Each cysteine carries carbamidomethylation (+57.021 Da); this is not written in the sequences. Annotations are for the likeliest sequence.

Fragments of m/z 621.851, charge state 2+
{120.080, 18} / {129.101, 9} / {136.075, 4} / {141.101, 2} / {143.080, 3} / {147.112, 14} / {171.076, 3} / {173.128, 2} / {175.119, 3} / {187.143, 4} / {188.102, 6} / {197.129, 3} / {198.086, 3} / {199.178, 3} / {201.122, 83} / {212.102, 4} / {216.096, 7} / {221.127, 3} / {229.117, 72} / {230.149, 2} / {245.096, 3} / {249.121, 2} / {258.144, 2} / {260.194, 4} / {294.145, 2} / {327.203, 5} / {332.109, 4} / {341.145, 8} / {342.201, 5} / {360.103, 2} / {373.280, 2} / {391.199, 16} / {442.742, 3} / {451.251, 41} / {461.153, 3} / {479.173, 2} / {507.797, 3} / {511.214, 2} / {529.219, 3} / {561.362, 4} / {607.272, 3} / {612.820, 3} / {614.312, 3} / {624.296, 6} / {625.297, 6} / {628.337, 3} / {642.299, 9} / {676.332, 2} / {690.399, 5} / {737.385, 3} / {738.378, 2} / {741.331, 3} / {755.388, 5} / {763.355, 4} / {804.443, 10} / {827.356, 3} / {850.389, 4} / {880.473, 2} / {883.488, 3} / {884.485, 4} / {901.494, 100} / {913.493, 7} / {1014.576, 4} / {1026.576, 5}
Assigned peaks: 147.112: y1 +K, 260.194: y2 +L, 373.280: y3 +L, 561.362: y5 +ST, 690.399: y6 +E, 804.443: y7 +N, 901.494: y8 +P, 451.251: y8++, 1014.576: y9 +I, 507.797: y9++, 229.117: b2 +DL, 342.201: b3 +I, 129.101: y1-H2O, 883.488: y8-H2O, 442.742: y8-NH3++, 201.122: a2, 212.102: int(PN), 341.145: int(PNE), 529.219: int(PNEST)
Plausible peptides:
* DLIPNESTLLK 0.99
Modified residues: none
Monoisotopic mass: 1241.6867 Da
Intensity explained: 67%
Backbone bonds with an ion: 8 of 10
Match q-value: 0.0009
Organism: Caenorhabditis elegans
Neutral mass: 1241.687 Da

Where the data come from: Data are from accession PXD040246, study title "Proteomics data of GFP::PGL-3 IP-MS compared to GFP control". The biological material was derived from Caenorhabditis elegans. The sample: material: embryos; treatment: heat stress (26 °C); extract: GFP-Trap immunoprecipitation. Enzyme used for proteolysis: trypsin. The mass spectrometer used was Orbitrap Exploris 480, with HCD as the fragmentation method.